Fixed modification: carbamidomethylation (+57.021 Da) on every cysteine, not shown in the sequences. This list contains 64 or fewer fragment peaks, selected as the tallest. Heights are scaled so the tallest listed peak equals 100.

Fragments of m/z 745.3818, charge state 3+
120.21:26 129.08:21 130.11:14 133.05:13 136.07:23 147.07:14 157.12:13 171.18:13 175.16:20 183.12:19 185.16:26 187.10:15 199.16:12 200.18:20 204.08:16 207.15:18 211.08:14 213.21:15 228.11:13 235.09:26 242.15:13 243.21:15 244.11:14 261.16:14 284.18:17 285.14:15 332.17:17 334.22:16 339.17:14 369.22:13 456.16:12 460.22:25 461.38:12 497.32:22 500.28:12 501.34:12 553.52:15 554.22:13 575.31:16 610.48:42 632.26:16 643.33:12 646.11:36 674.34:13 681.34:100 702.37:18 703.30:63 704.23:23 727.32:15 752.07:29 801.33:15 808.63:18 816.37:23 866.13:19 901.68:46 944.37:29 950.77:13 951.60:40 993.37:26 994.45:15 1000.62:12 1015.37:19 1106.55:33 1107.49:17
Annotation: y1+ 147.07 | y2+ 204.08 | y3+ 332.17 | y5+ 460.22 | y6+ 575.31 | y8+ 703.30 | y9+ 816.37 | y11+ 944.37 | y12+ 1015.37 | b10+ 993.37 | b11+ 1106.55 | b12++ 610.48 | b14++ 674.34 | b21++ 951.60 | y1-H2O+ 129.08 | y7+ or b13++ 646.11 | y8+ M+1 704.23 | b10+ M+1 994.45 | b11+ M+1 1107.49
Peptide: TTGSAEDFLALLAGALGADGAQGK
P(correct): 0.99
Close rivals: none found
Intensity explained: 37% | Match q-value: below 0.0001 | Measured neutral mass: 2233.124 Da | Order not fixed by the main ion series: T1-A10, G17-A18, G20-A21

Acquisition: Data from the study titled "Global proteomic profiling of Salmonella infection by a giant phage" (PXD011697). Organism(s): Salmonella phage SPN3US. Conditions of this sample: material: cells; medium: M9CA medium with glucose. Proteolytic enzyme: trypsin. Measurements were performed with Orbitrap Fusion Lumos as the instrument. The fragment scans are low resolution (about ±0.5 m/z).